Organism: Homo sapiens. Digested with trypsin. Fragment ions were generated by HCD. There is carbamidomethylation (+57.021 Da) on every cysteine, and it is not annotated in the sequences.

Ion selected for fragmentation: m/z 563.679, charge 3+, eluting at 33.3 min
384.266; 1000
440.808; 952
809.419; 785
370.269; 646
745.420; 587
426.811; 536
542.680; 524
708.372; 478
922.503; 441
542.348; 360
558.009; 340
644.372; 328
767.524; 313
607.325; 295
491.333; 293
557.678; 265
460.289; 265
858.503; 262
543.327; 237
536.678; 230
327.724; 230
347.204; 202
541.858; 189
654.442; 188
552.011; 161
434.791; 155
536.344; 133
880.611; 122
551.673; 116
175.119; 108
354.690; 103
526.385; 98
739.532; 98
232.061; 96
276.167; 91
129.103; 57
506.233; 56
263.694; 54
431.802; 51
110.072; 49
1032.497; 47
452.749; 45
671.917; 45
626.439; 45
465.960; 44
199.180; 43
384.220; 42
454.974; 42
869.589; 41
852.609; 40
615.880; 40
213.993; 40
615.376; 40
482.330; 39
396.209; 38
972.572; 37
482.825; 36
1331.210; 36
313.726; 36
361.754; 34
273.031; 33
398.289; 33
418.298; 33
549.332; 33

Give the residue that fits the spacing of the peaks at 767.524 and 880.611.
Delta = 113.087; match: leucine or isoleucine (L/I) (residue mass 113.084).

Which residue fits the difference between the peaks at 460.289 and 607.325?
The peaks are 147.036 apart, matching methionine (M) with oxidation with residue mass 147.035.

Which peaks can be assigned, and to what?
175.119 y1 +R, 276.167 y2 +T, 347.204 y3 +A, 460.289 y4 +L, 607.325 y5 +M[Oxidation], 708.372 y6 +T, 354.690 y6^2, 809.419 y7 +T, 922.503 y8 +L, 398.289 b3 +RKL, 526.385 b4 +K, 263.694 b4^2, 654.442 b6 +GA, 327.724 b6^2, 767.524 b7 +I, 384.266 b7^2, 880.611 b8 +L, 440.808 b8^2, 491.333 b9^2 +T, 541.858 b10^2 +T, 615.376 b11^2 +M[Oxidation], 671.917 b12^2 +L, 543.327 y5-CH4SO, 644.372 y6-CH4SO, 745.420 y7-CH4SO, 396.209 y7-H2O^2, 858.503 y8-CH4SO, 452.749 y8-H2O^2, 431.802 b8-H2O^2, 482.330 b9-H2O^2, 739.532 a7, 852.609 a8, 542.348 precursor-CH4SO^3, 557.678 precursor-H2O^3, 558.009 precursor-NH3^3, 542.680 precursor-CH4SO^3 isotope, 615.880 b11^2 isotope

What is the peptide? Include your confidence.
1. RKLKGAILTTM[Oxidation]LATR (99%)

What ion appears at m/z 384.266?
m/z 384.266 is identified as b7^2, representing the first 7 residues (RKLKGAI), charge 2+.